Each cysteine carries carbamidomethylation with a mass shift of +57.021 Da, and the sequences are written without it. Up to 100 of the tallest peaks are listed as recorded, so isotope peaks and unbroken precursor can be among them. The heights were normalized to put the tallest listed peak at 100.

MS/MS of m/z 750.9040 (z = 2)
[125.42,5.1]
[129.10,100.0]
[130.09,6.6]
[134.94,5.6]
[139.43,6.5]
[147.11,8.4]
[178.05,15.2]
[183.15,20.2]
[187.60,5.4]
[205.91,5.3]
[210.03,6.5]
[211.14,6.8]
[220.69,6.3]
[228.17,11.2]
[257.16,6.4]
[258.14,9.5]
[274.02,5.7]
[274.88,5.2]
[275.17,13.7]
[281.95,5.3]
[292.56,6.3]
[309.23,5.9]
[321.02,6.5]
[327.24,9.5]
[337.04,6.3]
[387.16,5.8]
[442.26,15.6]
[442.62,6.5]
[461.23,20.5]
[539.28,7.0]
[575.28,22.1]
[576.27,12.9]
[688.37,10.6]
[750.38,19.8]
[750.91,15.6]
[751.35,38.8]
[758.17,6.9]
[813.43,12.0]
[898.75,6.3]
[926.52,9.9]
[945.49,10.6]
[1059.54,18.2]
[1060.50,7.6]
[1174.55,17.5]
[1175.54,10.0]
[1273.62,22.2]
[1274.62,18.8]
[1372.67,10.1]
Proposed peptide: KVVDIVGNEDAVSR 60% / other 40%
Peak labels: y12 1273.62; y12 M+1 1274.62; y10 1059.54; y11 1174.55; b4 442.26; b2 228.17; y13 1372.67; internal-AVS 258.14; b3 327.24; b2-NH3 211.14; b3-H2O 309.23

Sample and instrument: Source species: Arabidopsis thaliana. Enzymatic digestion was performed using trypsin. Instrument used: Q Exactive.